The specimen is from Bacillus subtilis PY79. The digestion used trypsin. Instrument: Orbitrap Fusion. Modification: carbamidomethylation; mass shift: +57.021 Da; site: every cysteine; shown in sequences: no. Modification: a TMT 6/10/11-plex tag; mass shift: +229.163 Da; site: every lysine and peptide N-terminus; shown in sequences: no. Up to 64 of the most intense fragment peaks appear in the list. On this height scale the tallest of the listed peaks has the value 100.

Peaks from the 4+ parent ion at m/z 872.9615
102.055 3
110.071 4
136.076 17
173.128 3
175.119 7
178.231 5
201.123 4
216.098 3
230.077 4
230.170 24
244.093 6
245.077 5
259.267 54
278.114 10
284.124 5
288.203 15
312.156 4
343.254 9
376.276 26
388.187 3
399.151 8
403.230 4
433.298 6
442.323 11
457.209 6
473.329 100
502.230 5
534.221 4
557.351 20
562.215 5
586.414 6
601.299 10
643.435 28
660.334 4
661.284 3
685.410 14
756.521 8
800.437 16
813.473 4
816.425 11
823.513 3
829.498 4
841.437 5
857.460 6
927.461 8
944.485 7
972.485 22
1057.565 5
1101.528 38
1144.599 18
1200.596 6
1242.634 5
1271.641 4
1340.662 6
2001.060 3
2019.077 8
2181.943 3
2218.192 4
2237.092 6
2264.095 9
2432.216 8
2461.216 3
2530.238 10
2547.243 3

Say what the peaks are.
102.055,immonium E
136.076,immonium Y
173.128,internal SL-CO
201.123,internal SL
216.098,internal DQ-CO
230.170,cleaved tag
244.093,internal DQ
245.077,internal DE
343.254,b1
376.276,y1
442.323,b2
473.329,y2
557.351,b3
586.414,y3
685.410,b4
800.437,b5
829.498,y5
857.460,b6
944.485,a7
972.485,b7
1057.565,y16-NH3(2+)
1101.528,b8
1200.596,b9
1271.641,b10
1340.662,b11-H2O
2001.060,y15-NH3
2218.192,y17
2264.095,b18
2530.238,b21-NH3
2547.243,b21

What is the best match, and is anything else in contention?
IVDQN(+0.98)GDEVASLYTENREPVSINEIPK
Conf.: near certain, 99%

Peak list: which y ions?
y1, y2, y3, y5 and y17.